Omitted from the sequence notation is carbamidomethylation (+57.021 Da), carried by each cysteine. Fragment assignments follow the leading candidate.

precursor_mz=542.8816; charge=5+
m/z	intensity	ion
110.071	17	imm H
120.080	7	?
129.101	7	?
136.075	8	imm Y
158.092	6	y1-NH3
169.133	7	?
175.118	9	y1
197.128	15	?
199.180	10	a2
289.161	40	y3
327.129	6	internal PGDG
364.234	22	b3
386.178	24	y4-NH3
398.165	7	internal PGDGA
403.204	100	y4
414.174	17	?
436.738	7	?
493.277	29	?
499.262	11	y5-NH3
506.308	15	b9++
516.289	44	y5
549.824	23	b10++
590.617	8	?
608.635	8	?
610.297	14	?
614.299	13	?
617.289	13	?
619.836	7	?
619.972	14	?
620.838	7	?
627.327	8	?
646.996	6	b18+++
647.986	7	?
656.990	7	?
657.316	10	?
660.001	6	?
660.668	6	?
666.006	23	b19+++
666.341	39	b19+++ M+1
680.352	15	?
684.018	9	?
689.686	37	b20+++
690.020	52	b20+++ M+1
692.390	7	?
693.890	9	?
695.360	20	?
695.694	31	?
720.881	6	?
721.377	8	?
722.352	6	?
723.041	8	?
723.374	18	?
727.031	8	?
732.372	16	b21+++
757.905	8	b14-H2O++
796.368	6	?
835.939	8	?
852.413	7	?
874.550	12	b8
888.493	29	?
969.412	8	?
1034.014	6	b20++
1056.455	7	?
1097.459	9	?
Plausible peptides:
- LLHINLGIHSPSSYHPGDGAQLNGGR	fairly high, 90%
Mods: none | Elemental formula: C118H184N38O36 | Cleavages seen: 11 of 25 | Taxon: Homo sapiens | Stretches of unproven order: L1-H3, I4-I8, P11-D18

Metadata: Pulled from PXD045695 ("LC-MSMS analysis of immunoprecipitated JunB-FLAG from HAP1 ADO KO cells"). The specimen is from Homo sapiens. Conditions of this sample: strain: HAP1; material: cells; genotype: ADO knockout, transfected with JUNB-FLAG plasmid; health: chronic myelogenous leukemia derived cell line; treatment: non-targeting control siRNA; dose: 25 nM siRNA; medium: IMDM; extract: JUNB-FLAG immunoprecipitation (Flag-Trap), Arg-C digest. Measured on Orbitrap Eclipse (HCD).